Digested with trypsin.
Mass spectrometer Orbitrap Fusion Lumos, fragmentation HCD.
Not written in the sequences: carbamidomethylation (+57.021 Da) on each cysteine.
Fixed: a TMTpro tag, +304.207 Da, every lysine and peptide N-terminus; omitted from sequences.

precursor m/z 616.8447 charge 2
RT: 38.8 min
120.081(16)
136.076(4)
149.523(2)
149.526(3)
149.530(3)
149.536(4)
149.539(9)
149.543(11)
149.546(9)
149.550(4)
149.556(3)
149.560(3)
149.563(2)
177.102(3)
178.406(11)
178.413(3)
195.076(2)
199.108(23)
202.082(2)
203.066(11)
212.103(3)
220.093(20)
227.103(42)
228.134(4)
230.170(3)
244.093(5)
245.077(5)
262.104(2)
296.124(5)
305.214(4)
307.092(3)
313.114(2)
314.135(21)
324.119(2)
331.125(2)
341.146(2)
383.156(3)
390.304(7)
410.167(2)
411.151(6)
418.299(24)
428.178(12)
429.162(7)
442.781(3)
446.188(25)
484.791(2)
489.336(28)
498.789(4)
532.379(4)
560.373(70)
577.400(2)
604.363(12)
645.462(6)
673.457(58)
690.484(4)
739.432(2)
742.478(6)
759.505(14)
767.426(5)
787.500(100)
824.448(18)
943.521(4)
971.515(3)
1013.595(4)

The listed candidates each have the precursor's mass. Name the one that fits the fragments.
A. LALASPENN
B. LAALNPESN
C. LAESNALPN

Candidate B.

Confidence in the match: 0.99
Annotation: 199.108: internal-PE-CO, 202.082: y2-H2O, 203.066: y2-NH3, 212.103: internal-NP, 220.093: y2, 227.103: internal-PE, 228.134: internal-LN, 296.124: internal-PES-H2O, 305.214: intact tag, 314.135: internal-PES, 331.125: y3-H2O, 341.146: internal-NPE, 390.304: a1, 418.299: b1, 428.178: y4-H2O, 429.162: y4-NH3, 446.188: y4, 489.336: b2, 532.379: a3, 560.373: b3, 645.462: a4, 673.457: b4, 759.505: a5, 787.500: b5, 1013.595: b7